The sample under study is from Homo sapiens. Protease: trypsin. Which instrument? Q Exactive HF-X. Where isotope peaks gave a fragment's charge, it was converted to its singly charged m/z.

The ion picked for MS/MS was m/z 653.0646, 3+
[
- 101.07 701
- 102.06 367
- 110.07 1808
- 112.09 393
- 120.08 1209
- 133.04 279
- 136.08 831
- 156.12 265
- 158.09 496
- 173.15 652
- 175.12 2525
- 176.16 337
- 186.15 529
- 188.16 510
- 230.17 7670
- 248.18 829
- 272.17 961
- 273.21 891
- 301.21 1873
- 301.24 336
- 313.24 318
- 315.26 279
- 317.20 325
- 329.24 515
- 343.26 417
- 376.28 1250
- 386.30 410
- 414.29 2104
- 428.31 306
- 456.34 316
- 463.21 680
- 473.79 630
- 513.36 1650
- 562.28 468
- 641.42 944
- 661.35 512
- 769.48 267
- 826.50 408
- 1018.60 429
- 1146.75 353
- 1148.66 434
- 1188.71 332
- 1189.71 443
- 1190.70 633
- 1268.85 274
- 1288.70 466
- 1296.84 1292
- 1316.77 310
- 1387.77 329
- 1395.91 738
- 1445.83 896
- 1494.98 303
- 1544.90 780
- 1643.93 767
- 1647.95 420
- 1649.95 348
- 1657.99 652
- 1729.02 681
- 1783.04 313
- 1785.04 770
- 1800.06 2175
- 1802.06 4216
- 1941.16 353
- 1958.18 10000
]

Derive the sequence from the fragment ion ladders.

The precursor m/z of 653.0646 at charge 3+ translates to a neutral mass of 1956.172 Da.

Take water plus a proton (19.018) as the start and read the y series from the C-terminus:
y1 175.12: +156.10 = R
y(n) 463.21: +288.09 = tentatively C(+57.02) + Q, order unknown
y(n) 562.28: +99.07 = V
y(n) 661.35: +99.07 = V
y(n) 1018.60: +357.25 = K(+229.16)
y(n) 1188.71: +170.11 = tentatively A + V, or G + L/I, order unknown
y(n) 1316.77: +128.06 = Q
Last y ion to MH+: 640.41 = a gap, left open

Stepping through the b ions from the N-terminus, beginning from a proton (1.007):
b1 301.21: +300.20 = A with the terminal +229.16
b2 414.29: +113.08 = L/I
b3 513.36: +99.07 = V
b4 641.42: +128.06 = Q
b5 769.48: +128.06 = Q
b6 826.50: +57.02 = G
b8 1296.84: +470.34 = tentatively K(+229.16) + L/I, order unknown
b9 1395.91: +99.07 = V
b10 1494.98: +99.07 = V

From b 826.50, y 1018.60 and the neutral mass: 113.09 = L/I

Reading, N- to C-terminus: (+229.16)-ALVQQGLK(+229.16)VV<288.09>R (unresolved stretches are given as masses). Read L as L or I.

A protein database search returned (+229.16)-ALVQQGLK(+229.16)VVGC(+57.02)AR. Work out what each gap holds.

Gap 288.09 -> GC(+57.02)A (288.089)
Calculated mass 1956.171 Da; observed 1956.172 Da.

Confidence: 0.99
Assigned peaks: 101.07 [immonium Q]; 112.09 [immonium R-NH3]; 133.04 [immonium C(cam)]; 158.09 [y1-NH3+]; 175.12 [y1+]; 230.17 [intact tag]; 273.21 [a1+]; 301.21 [b1+]; 386.30 [a2+]; 414.29 [b2+]; 463.21 [y4+]; 513.36 [b3+]; 562.28 [y5+]; 641.42 [b4+]; 661.35 [y6+]; 769.48 [b5+]; 826.50 [b6+]; 1018.60 [y7+]; 1188.71 [y9+]; 1189.71 [y9+ 13C]; 1268.85 [a8+]; 1296.84 [b8+]; 1316.77 [y10+]; 1395.91 [b9+]; 1494.98 [b10+]